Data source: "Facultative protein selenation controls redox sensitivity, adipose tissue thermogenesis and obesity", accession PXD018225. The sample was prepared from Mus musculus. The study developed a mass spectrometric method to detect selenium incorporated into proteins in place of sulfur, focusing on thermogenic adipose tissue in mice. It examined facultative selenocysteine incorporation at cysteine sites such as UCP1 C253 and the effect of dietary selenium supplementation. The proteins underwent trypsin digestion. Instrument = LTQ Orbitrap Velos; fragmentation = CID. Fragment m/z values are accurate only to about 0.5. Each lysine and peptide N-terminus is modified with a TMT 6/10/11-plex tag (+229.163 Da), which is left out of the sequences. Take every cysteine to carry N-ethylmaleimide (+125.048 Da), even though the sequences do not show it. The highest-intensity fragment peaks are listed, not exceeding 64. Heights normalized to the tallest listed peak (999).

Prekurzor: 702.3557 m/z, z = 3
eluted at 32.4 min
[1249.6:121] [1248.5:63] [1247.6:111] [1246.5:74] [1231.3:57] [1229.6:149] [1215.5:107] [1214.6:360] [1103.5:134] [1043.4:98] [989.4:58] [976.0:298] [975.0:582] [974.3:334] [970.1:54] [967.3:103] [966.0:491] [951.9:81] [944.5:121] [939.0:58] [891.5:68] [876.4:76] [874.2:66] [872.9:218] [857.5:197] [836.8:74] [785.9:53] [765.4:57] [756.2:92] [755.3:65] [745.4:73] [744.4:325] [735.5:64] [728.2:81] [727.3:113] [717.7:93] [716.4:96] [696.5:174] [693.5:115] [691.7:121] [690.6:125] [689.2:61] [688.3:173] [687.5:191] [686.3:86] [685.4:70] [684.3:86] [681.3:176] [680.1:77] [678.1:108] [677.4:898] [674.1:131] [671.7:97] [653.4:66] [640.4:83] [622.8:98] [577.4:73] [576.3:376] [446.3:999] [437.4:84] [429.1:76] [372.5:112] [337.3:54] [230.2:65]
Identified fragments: 891.5 [y6]; 446.3 [y6 2+]; 765.4 [y12 2+]; 872.9 [y14 2+ +TN]; 576.3 [b3 +MTN]; 857.5 [b6 +PAI]; 1214.6 [b9 +QND]; 966.0 [b14 2+]; 640.4 [y4-NH3]; 1103.5 [y8-NH3]; 681.3 [y10 2+ or b10 2+]; 727.3 [b5-NH3 or y5-NH3]; 744.4 [y5 or b5]; 696.5 [precursor-H2O 3+]; 577.4 [b3 iso1]; 1215.5 [b9 iso1]
Shortlist: {"MTNPAIQNDFSYYRR": "99%"}
Molecular formula: C90[13C]4H142N25[15N]O27S | Calculated mass: 2104.0363 Da | Error: +4.3 ppm | Share of listed intensity explained: 39% | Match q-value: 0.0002 | Organism: Mus musculus | Observed mass: 2104.045 Da